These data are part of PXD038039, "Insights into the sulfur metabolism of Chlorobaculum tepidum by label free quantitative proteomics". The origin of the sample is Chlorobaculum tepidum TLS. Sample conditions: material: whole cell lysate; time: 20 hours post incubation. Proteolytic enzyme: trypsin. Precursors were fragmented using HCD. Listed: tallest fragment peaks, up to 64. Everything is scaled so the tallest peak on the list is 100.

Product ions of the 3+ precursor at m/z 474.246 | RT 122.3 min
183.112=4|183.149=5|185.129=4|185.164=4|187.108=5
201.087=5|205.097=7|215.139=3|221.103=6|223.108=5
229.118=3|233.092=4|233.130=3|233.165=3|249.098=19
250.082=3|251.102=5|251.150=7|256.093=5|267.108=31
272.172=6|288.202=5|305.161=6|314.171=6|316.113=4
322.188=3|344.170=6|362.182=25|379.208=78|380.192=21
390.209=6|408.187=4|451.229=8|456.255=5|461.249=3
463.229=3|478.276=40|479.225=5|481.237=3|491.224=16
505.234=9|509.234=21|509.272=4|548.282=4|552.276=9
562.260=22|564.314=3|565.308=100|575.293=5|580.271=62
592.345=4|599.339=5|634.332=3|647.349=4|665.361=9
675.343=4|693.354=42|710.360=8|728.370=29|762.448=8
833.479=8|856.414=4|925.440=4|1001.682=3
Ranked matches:
- EHLEALYSVGFR | confident
Elemental formula: C65H97N17O19
Share of listed intensity explained: 81%
Cleavages seen: 9 of 11
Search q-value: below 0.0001
Protein match: Coproporphyrinogen-III oxidase (hemN, Q8KFF5)
Neutral mass: 1419.716 Da
Stretches of unproven order: E1-H2, F11-R12
Fragment annotation: y2 322.188; y3 379.208; y4 478.276; y5 565.308; y6 728.370; b2 267.108; b3 380.192; b4 509.234; b5 580.271; b6 693.354; b7 856.414; y2-17 305.161; y4-17 461.249; y5-17 548.282; y6-18 710.360; b2-18 249.098; b3-18 362.182; b4-18 491.224; b5-18 562.260; b6-18 675.343; b8-18 925.440; a4 481.237; a5 552.276; a6 665.361; AL internal 185.129; SV internal 187.108; EA internal 201.087; GF internal 205.097; YS-28 internal 223.108; YS-18 internal 233.092; YS internal 251.102; HL internal 251.150; LEA internal 314.171; HLEA internal 451.229